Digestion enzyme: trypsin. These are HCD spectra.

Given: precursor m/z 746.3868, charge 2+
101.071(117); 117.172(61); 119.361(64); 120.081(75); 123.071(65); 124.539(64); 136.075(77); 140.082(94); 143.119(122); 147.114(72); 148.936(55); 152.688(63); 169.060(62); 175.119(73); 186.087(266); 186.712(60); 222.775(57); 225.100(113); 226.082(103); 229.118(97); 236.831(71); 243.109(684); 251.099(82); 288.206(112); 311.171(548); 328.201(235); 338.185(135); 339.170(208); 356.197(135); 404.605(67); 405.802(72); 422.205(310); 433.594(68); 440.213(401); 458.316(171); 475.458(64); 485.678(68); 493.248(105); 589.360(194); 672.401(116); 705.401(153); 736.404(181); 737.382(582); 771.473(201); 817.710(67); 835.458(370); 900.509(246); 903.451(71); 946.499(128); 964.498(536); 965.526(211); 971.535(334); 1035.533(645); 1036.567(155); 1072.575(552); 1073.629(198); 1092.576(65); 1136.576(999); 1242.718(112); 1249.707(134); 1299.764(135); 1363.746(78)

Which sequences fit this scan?
QGGITAEVM(ox)MGILR
Match confidence: 0.90
Also possible: QGGITAEVMM(ox)GILR, probability 0.05

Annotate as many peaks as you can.
101.071 a1, 169.060 b2-NH3, 175.119 y1, 186.087 b2, 225.100 b3-H2O, 226.082 b3-NH3, 229.118 internal-EV, 243.109 b3, 288.206 y2, 328.201 a4, 338.185 b4-H2O, 339.170 b4-NH3, 356.197 b4, 440.213 b5-NH3, 458.316 y4, 589.360 y5, 737.382 parent-H2O(2+), 835.458 y7, 946.499 y8-H2O, 964.498 y8, 971.535 y9-CH4SO, 1035.533 y9, 1136.576 y10